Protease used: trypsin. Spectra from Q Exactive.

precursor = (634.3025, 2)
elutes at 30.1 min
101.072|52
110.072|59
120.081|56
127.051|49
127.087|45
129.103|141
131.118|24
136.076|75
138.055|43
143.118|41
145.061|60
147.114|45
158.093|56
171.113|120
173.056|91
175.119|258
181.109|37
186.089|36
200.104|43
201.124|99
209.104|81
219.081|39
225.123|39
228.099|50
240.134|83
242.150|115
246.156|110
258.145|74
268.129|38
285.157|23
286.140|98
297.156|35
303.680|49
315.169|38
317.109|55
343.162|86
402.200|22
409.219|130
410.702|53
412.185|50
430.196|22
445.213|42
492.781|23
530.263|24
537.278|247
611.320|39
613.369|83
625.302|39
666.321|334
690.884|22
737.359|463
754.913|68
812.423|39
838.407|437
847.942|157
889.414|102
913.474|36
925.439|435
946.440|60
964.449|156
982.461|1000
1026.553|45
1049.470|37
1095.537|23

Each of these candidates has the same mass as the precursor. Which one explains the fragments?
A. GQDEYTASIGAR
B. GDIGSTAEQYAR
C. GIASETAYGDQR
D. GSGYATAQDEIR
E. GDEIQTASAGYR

Option B, GDIGSTAEQYAR. A count of matched b and y ions gives 3 for A, 14 for B, 3 for C, 2 for D and 3 for E.

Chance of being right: 99%
Annotation:
m/z 101.072: immonium Q
m/z 136.076: immonium Y
m/z 143.118: IG-CO internal
m/z 145.061: a2
m/z 158.093: y1-NH3
m/z 171.113: IG internal
m/z 173.056: b2
m/z 175.119: y1
m/z 246.156: y2
m/z 258.145: a3
m/z 268.129: b3-H2O
m/z 286.140: b3
m/z 315.169: a4
m/z 343.162: b4
m/z 402.200: a5
m/z 409.219: y3
m/z 410.702: y7-H2O(2+)
m/z 412.185: b5-H2O
m/z 430.196: b5
m/z 537.278: y4
m/z 666.321: y5
m/z 737.359: y6
m/z 838.407: y7
m/z 925.439: y8
m/z 964.449: y9-H2O
m/z 982.461: y9
m/z 1095.537: y10